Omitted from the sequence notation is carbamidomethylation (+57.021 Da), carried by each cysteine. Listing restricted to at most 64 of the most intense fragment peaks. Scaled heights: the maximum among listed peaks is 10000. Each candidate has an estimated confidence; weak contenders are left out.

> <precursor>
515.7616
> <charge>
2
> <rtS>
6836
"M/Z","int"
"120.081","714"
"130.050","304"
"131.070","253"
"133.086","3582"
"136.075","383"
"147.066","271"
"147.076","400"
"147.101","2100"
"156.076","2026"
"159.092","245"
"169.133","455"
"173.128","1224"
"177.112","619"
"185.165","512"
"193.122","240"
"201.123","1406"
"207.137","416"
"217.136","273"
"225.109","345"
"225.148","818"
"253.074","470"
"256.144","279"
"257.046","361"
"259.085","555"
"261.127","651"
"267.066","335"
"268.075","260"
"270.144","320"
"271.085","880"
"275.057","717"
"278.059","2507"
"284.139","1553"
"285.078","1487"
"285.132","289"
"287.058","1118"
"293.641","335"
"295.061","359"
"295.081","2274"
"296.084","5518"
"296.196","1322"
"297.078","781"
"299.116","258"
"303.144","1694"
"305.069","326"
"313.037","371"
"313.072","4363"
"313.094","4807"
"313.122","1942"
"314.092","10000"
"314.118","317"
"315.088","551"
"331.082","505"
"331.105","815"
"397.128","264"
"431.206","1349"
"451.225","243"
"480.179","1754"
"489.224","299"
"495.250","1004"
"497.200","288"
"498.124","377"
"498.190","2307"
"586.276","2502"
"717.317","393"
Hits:
- LSLMPWFH (99%)
Modifications: none
Share of listed intensity explained: 16%
Bond coverage: 6 of 7
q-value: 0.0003
Precursor neutral mass: 1029.509 Da
Ions assigned: {"imm F": 120.081, "y1": 156.076, "imm W": 159.092, "a2": 173.128, "b2": 201.123, "y2-H2O": 285.132, "y4++": 293.641, "b3-H2O": 296.196, "y2": 303.144, "y3": 489.224, "y4": 586.276, "y5": 717.317}

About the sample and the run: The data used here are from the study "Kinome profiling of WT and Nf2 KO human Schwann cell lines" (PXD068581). The sample was obtained from Homo sapiens. The sample: strain: hTERT ipn02.3 2lambda Schwann cell line; material: cultured Schwann cells; genotype: NF2 knockout; clone: NF2 knockout clone 3; medium: DMEM with 10% fetal bovine serum; extract: multiplexed kinase inhibitor bead (MIB) enrichment. Enzymatic digestion was performed using trypsin. Fragmentation: HCD; instrument: Q Exactive HF.